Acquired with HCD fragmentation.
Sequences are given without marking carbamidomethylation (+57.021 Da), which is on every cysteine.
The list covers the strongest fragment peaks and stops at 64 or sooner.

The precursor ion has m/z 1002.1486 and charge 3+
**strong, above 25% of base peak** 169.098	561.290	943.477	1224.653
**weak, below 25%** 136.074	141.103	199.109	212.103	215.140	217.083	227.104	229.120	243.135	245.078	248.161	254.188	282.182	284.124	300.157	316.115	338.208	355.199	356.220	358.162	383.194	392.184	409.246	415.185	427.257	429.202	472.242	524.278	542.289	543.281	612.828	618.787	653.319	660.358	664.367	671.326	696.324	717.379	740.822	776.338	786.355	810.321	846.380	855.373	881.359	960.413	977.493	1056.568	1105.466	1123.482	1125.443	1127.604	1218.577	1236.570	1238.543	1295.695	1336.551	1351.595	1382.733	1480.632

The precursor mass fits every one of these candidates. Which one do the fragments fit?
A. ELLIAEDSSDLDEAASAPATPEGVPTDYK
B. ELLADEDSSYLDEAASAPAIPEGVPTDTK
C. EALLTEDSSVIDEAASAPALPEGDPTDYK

B; ELLADEDSSYLDEAASAPAIPEGVPTDTK.

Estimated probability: 0.99
Ions assigned:
imm. Y: 136.074
internal AP-CO: 141.103
internal AP: 169.098
internal PT: 199.109
a2: 215.140
internal TD: 217.083
internal PE: 227.104
internal LD: 229.120
b2: 243.135
internal DE: 245.078
y2: 248.161
internal PAI: 282.182
internal PEG: 284.124
internal LAD: 300.157
internal ADE: 316.115
b3-H2O: 338.208
internal GVPT: 355.199
b3: 356.220
internal LDE: 358.162
internal PEGV: 383.194
internal YLD: 392.184
b4-H2O: 409.246
internal PTDT: 415.185
b4: 427.257
internal LADE: 429.202
y9^2: 472.242
b5-H2O: 524.278
b5: 542.289
y5-H2O: 543.281
y5: 561.290
y12^2: 612.828
b6-H2O: 653.319
y6: 660.358
b6: 671.326
y7: 717.379
b7: 786.355
b8-H2O: 855.373
y9: 943.477
b9: 960.413
y10: 1056.568
b10-H2O: 1105.466
b10: 1123.482
y11: 1127.604
y12: 1224.653
b11: 1236.570
y13: 1295.695
b12: 1351.595
y14: 1382.733
b13: 1480.632